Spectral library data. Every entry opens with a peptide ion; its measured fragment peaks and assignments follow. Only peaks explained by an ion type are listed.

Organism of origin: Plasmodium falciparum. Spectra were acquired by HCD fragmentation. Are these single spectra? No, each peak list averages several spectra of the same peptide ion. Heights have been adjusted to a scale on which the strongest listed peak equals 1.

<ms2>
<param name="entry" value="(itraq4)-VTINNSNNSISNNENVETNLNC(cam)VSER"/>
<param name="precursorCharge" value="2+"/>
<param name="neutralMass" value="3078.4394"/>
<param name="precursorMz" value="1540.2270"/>
<x>145.11 175.12 202.08 216.18 229.09 244.18 327.22 358.14 391.20 430.32 440.30 458.31 490.26 544.36 572.36 650.30 686.40 764.34 773.43 877.43 887.48 991.47 1001.52 1071.53 1088.55 1092.51 1183.62 1221.55 1320.63 1434.68</x>
<rel_int>1.00 0.89 0.15 0.43 0.32 0.64 0.35 0.09 0.50 0.38 0.26 0.62 0.34 0.11 0.88 0.26 0.57 0.47 0.31 0.28 0.18 0.32 0.20 0.21 0.19 0.59 0.11 0.45 0.15 0.17</rel_int>
<label>"intact tag" "y(1)" "int(NS)" "a(1)" "int(NN)" "b(1)" "b(2)-H2O" "int(NNE)" "y(3)" "a(3)" "b(3)-H2O" "b(3)" "y(4)" "a(4)" "b(4)" "y(5)" "b(5)" "y(6)" "b(6)" "y(7)" "b(7)" "y(8)" "b(8)" "b(9)-NH3" "b(9)" "y(9)" "b(10)-H2O" "y(10)" "y(11)" "y(12)"</label>
</ms2>
Est. probability: 0.99

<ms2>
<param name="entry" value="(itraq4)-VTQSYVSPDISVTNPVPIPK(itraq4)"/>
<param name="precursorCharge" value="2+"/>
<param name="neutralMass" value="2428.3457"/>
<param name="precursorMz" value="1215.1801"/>
<x>145.11 169.13 197.13 213.09 216.10 216.18 244.18 291.22 326.17 345.23 370.26 388.27 413.20 445.29 473.29 532.32 542.31 560.32 598.41 695.39 705.37 723.38 794.45 794.53 822.45 891.47 909.48 1121.57</x>
<rel_int>0.05 0.02 0.02 0.03 0.02 0.03 0.05 0.09 0.03 0.04 0.02 1.00 0.02 0.02 0.12 0.02 0.12 0.16 0.22 0.05 0.18 0.16 0.02 0.04 0.21 0.06 0.12 0.04</rel_int>
<label>"intact tag" "int(PV-CO)" "int(PV)" "int(PD)" "int(QS)" "a(1)" "b(1)" "y(1)" "int(PDI)" "b(2)" "y(2)-H2O" "y(2)" "int(SPDI)" "a(3)" "b(3)" "a(4)" "b(4)-H2O" "b(4)" "y(4)" "a(5)" "b(5)-H2O" "b(5)" "a(6)" "y(6)" "b(6)" "b(7)-H2O" "b(7)" "b(9)"</label>
</ms2>
Est. probability: 0.99

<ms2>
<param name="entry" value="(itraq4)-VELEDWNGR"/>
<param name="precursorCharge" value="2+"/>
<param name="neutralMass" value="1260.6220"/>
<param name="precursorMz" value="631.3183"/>
<x>145.11 158.09 159.09 175.12 215.11 216.18 232.14 244.18 301.13 329.16 345.23 346.18 358.16 373.22 486.31 515.24 532.27 615.35 647.29 730.38 776.34 889.41 1000.45 1018.47</x>
<rel_int>1.00 0.16 0.24 0.36 0.06 0.26 0.10 0.23 0.07 0.11 0.08 0.07 0.08 0.29 0.15 0.07 0.82 0.10 0.19 0.24 0.15 0.33 0.07 0.32</rel_int>
<label>"intact tag" "y(1)-NH3" "imm(W)" "y(1)" "y(2)-NH3" "a(1)" "y(2)" "b(1)" "int(WN)" "y(3)-NH3" "a(2)" "y(3)" "int(LED)" "b(2)" "b(3)" "y(4)-NH3" "y(4)" "b(4)" "y(5)" "b(5)" "y(6)" "y(7)" "y(8)-H2O" "y(8)"</label>
</ms2>
Est. probability: 0.99

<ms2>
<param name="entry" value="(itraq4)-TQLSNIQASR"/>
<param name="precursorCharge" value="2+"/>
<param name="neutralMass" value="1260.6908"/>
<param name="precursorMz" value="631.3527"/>
<x>145.11 175.12 218.16 246.16 374.22 459.31 461.25 487.30 574.34 622.35 622.85 688.38 775.41 888.50 999.53 1016.55</x>
<rel_int>0.93 0.54 0.59 0.53 0.54 0.18 0.21 0.51 0.27 0.41 0.41 0.64 1.00 0.65 0.17 0.80</rel_int>
<label>"intact tag" "y(1)" "a(1)" "b(1)" "b(2)" "a(3)" "y(4)" "b(3)" "b(4)" "parent-H2O^2+" "parent-NH3^2+" "b(5)" "y(7)" "y(8)" "y(9)-NH3" "y(9)"</label>
</ms2>
Est. probability: 0.99